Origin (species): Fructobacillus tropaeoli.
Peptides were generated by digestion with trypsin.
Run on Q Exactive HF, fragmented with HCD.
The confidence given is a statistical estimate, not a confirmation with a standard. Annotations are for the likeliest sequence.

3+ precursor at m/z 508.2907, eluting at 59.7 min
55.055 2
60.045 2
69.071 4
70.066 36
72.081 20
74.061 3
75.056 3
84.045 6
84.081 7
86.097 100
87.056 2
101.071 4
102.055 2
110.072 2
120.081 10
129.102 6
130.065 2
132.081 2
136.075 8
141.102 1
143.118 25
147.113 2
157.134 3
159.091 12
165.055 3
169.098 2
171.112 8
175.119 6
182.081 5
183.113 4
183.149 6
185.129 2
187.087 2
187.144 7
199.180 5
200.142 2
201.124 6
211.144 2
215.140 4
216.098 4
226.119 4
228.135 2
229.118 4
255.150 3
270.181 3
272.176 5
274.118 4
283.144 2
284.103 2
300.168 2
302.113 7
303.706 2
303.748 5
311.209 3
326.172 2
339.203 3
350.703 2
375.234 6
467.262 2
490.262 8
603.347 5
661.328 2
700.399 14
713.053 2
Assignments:
m/z 70.066: imm P
m/z 72.081: imm V
m/z 74.061: imm T
m/z 86.097: imm L/I
m/z 87.056: imm N
m/z 141.102: int PA-28
m/z 143.118: a2
m/z 169.098: int PA
m/z 171.112: b2
m/z 175.119: y1
m/z 183.113: int VT-18
m/z 183.149: int LP-28
m/z 201.124: int VT
m/z 211.144: int LP
m/z 216.098: int TN
m/z 226.119: int PAG
m/z 229.118: int LD
m/z 270.181: b3
m/z 326.172: int PLD
m/z 339.203: int PAGL
m/z 350.703: y6^2
m/z 375.234: y3
m/z 467.262: b5-18
m/z 490.262: y4
m/z 603.347: y5
m/z 700.399: y6
Match: GIVTNPAGLPLDVTR, probability 99%
Formula: C67H115N19O21
Intensity explained: 66%
Bonds covered: 7 of 14